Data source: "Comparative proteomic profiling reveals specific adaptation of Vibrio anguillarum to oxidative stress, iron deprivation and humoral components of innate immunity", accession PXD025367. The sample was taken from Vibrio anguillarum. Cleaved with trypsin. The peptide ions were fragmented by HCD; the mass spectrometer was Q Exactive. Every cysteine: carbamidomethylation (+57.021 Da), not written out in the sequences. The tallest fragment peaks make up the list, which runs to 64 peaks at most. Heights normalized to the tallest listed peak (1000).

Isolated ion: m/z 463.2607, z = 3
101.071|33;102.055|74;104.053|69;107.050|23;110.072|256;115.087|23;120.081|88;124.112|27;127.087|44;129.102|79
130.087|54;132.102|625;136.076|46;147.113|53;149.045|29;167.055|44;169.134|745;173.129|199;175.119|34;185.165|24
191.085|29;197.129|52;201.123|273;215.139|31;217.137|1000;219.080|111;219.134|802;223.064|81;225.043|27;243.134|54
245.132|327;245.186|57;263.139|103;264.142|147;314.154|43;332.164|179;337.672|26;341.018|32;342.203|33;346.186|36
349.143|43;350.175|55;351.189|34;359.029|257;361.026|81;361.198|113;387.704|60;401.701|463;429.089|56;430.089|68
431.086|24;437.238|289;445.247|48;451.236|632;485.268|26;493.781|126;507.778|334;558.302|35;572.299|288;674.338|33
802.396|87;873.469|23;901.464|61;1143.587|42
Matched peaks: 451.236 is b8++, 132.102 is y1+, 401.701 is b7++, 507.778 is b9++, 572.299 is b10++, 110.072 is imm H, 264.142 is b5-H2O++, 802.396 is b7+, 102.055 is imm E, 901.464 is b8+, 245.186 is y2+, 1143.587 is b10+, 351.189 is b3+, 674.338 is b6+, 342.203 is internal VLE, 101.071 is imm Q, 337.672 is b6++, 873.469 is a8+
Peptide: HGRPPEQVLEIL 0.99
Theoretical neutral mass: 1386.7619 Da
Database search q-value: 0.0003
Protein's organism: Vibrio anguillarum